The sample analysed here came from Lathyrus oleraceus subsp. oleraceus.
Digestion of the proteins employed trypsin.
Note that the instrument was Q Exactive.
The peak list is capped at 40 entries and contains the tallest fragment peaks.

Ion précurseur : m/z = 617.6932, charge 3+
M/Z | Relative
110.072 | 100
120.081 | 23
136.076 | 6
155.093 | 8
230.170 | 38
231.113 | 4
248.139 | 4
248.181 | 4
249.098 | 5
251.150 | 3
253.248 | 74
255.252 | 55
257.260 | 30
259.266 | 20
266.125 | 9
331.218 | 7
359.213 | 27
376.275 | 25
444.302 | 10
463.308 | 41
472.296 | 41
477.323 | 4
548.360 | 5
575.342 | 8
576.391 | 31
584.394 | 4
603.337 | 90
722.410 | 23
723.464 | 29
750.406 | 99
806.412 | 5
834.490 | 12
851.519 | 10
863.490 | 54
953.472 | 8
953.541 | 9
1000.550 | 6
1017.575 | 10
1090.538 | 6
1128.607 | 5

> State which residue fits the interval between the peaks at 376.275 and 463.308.
Gap of 87.033 observed, consistent with residue mass 87.032 for serine (S).

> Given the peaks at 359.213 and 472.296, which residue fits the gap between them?
The residue mass of leucine or isoleucine (L/I) is 113.084, which matches the gap of 113.083.

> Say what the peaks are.
376.275  y1
463.308  y2
576.391  y3
723.464  y4
851.519  y5
359.213  b1
472.296  b2
603.337  b3
750.406  b4
863.490  b5
1000.550  b6
1128.607  b7
834.490  y5-NH3
331.218  a1
444.302  a2
575.342  a3
722.410  a4
251.150  int(LH)
266.125  int(HQ)
110.072  immonium H
120.081  immonium F
230.170  whole tag

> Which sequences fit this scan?
(+229.16)-EIMFLHQFLSK(+229.16)
Confidence: near certain
Alternative assignments: none found

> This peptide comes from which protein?
Uncharacterized protein (KIW84_032929, A0A9D4XYV0, Pisum sativum), residues 318 to 328.